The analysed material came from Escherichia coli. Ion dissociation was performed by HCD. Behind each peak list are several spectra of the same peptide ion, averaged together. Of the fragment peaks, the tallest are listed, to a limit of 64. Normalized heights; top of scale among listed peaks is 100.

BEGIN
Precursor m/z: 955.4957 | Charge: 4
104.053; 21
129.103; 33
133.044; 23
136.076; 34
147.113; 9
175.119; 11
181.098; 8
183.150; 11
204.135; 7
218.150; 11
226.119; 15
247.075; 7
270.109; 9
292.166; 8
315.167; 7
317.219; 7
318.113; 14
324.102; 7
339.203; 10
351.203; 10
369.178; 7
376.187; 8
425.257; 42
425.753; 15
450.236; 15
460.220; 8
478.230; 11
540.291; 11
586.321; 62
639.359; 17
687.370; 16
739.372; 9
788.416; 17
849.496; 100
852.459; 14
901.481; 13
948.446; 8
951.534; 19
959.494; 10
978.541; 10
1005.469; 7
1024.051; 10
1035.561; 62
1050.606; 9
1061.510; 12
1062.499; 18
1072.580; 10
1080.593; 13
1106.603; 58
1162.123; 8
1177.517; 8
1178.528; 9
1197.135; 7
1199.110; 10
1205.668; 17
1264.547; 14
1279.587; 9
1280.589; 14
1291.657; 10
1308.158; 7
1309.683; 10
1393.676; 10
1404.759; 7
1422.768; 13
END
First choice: YKGQYVLVVDGSIPLKDNGIYC(+57.02)MVAGEPIVDHIR
P(correct): 0.99
Alternatives: none in contention
Molecular formula: C172H272N44O50S2 | Intensity explained: 49% | Species: Escherichia coli
Fragment annotation: 849.496 -> y7+, 1035.561 -> y9+, 1106.603 -> y10+, 136.076 -> immonium Y, 133.044 -> immonium C(cam), 104.053 -> immonium M, 951.534 -> b8+, 639.359 -> y5+, 1205.668 -> y11+, 852.459 -> b7+, 1080.593 -> b20++, 1422.768 -> b13+, 175.119 -> y1+, 540.291 -> y4+, 1024.051 -> b19++, 1309.683 -> b12+, 1199.110 -> y21++, 978.541 -> y8+, 1050.606 -> b9+, 292.166 -> b2+, 1162.123 -> b21++, 460.220 -> b4-NH3+, 1404.759 -> b13-H2O+, 324.102 -> internal-YC(+57.02)